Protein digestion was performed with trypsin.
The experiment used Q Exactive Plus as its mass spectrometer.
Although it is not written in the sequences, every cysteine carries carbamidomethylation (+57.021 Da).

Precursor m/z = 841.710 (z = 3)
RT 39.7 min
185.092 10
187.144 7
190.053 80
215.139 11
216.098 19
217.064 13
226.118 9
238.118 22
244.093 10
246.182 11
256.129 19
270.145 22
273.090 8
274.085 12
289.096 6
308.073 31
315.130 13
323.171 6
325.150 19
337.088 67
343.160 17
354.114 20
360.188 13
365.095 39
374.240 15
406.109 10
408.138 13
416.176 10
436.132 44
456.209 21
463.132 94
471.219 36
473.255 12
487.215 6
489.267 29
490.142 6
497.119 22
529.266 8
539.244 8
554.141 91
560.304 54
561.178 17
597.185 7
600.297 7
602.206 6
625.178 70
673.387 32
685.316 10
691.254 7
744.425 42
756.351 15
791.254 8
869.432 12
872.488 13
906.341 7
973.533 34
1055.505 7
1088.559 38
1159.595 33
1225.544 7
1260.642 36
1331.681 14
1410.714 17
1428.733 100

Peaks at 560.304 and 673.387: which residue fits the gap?
With a residue mass of 113.084, leucine or isoleucine (L/I) matches the gap of 113.083.

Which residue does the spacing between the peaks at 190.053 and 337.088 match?
The observed gap, 147.035, agrees with the residue mass of methionine (M) with oxidation, 147.035.

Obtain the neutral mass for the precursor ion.
2522.108 Da, i.e. (m/z − 1.00728) × 3.

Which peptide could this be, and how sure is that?
(ac)-M(ox)M(ox)CGAPSASQPATADTQAIADQVK (0.99)

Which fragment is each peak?
- y14+, 1428.73
- b4+, 554.14
- b1+, 190.05
- b5+, 625.18
- b2+, 337.09
- y5+, 560.30
- internal-M(ox)CGA, 436.13
- y7+, 744.43
- internal-M(ox)CG, 365.10
- y10+, 1088.56
- y12+, 1260.64
- internal-PSASQ, 471.22
- y9+, 973.53
- y11+, 1159.60
- y6+, 673.39
- internal-M(ox)C, 308.07
- y4+, 489.27
- b3+, 497.12
- internal-APS-H2O, 238.12
- internal-PAT, 270.15
- internal-PATAD, 456.21
- internal-SQ, 216.10
- internal-APS, 256.13
- y14-H2O+, 1410.71
- b5-CH4SO+, 561.18
- internal-DQV, 343.16
- y3+, 374.24
- y13+, 1331.68
- y8+, 872.49
- internal-ADQ, 315.13
- y2+, 246.18
- internal-DQ, 244.09
- internal-PS, 185.09
- internal-ADTQ, 416.18
- internal-QP, 226.12
- b2-CH4SO+, 273.09
- b7-H2O+, 791.25
- a5+, 597.19
- b4-CH4SO+, 490.14
- internal-CGA, 289.10

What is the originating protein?
Cystatin B (CSTB, A0A8C0PP51), residues 1 to 24.

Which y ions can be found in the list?
y2, y3, y4, y5, y6, y7, y8, y9, y10, y11, y12, y13 and y14.

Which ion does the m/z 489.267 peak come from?
m/z: 489.267 | Ion: y4+ | Description: the last 4 residues (DQVK), charge 1+

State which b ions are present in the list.
b1, b2, b3, b4 and b5.